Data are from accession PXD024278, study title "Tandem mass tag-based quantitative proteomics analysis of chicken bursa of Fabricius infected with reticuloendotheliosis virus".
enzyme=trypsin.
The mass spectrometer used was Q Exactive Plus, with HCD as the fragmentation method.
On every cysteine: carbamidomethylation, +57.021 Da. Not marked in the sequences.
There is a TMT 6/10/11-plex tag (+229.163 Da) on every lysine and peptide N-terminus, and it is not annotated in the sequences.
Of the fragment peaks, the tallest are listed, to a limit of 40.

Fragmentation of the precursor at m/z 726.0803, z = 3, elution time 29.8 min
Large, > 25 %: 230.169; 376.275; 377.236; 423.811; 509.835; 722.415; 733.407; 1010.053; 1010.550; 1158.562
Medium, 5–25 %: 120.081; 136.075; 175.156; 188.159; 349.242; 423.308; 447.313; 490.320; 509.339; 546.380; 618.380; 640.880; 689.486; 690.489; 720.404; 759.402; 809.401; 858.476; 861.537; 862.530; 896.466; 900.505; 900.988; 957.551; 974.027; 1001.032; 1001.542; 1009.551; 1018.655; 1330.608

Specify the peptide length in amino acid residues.
12 residues.

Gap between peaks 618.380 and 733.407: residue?
The gap equals 115.027 and corresponds to aspartate (D), which has a residue mass of 115.027.

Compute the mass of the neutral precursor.
The m/z less the proton mass (1.00728), all multiplied by 3, is 2175.219 Da.

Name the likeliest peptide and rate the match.
- FLQDYFDGN[Deamidated]LKK (99%)

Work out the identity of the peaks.
120.08 Imm-F | 136.08 Imm-Y | 230.17 intact tag | 349.24 a1 | 376.28 y1 | 377.24 b1 | 423.81 y3 2+ | 490.32 b2 | 509.84 y5 2+ | 618.38 b3 | 640.88 y7 2+ | 720.40 p-NH3 3+ | 722.42 y8 2+ | 733.41 b4 | 896.47 b5 | 900.51 y11 2+ | 900.99 b11 2+ | 1018.66 y5 | 1158.56 b7 | 1330.61 b9

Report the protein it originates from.
Protein disulfide-isomerase A3 (PDIA3, Q8JG64), residues 350 to 361.

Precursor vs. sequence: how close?
Since the calculated m/z is 726.0801, the error works out to +0.3 ppm.

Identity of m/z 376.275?
m/z 376.275 = y1; the last residue (K), charge 1+.

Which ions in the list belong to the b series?
b1, b2, b3, b4, b5, b7, b9 and b11.